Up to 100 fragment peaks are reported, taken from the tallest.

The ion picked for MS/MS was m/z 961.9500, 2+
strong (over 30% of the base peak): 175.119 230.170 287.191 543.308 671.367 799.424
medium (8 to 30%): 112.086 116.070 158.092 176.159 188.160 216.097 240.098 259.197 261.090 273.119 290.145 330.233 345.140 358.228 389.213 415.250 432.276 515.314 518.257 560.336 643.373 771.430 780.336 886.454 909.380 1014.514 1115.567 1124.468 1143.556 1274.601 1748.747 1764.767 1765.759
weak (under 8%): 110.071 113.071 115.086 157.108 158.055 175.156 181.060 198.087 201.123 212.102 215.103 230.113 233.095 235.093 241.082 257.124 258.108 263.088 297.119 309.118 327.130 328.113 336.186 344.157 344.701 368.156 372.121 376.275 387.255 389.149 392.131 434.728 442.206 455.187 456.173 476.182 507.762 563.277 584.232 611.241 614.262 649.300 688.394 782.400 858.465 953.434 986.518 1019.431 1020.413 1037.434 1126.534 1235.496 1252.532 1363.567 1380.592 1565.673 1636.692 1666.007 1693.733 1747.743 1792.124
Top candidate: [+229.1629]-GAGQQQSQEMMEVDR 99%
Chemical formula: C73[13C]4H128N23[15N]O29S2; Theoretical neutral mass: 1921.8825 Da; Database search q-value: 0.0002; Measured neutral mass: 1921.885 Da; Residues whose order the peaks leave open: none
Ions assigned:
ion	m/z
y1	175.119
tag ion	230.170
b4	543.308
b5	671.367
b6	799.424
b1	287.191
a2	330.233
b2	358.228
y3	389.213
a4	515.314
b9	1143.556
y6	780.336
b3	415.250
internal EM	261.090
y1-NH3	158.092
y2-NH3	273.119
b8	1014.514
y9	1124.468
b7	886.454
a1	259.197
internal QE-H2O	240.098
a5	643.373
a6	771.430
y2	290.145
b10	1274.601
y4	518.257
imm(R-NH3)	112.086
y7	909.380
internal SQE	345.140
a9	1115.567
internal QS	216.097
y13	1565.673
y5	649.300
internal MM	263.088
internal QQ	257.124
internal EMM	392.131
a7	858.465
b9-NH3	1126.534
y10	1252.532
internal SQE-H2O	327.130
internal EM-CO	233.095
internal QEM	389.149
internal QE	258.108
internal MM-CO	235.093
y1-H2O	157.108
a8	986.518
y8	1037.434
internal QE-CO	230.113
internal QS-H2O	198.087
y8-NH3	1020.413
internal SQEM	476.182
y11	1380.592
y7++	455.187
b6-NH3	782.400
y11-NH3	1363.567
a3	387.255
internal GQQQ	442.206
y14	1636.692
p-NH3++	953.434
internal VD	215.103
y8-H2O	1019.431
internal QQS	344.157
y10-NH3	1235.496

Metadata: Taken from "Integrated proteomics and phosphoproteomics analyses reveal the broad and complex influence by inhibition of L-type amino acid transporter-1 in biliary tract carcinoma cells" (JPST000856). Sample: Homo sapiens. Sample details: strain: KKU-213; material: biliary tract cancer cells; extract: whole proteome. Protein cleavage by trypsin. MS/MS acquired on Q Exactive.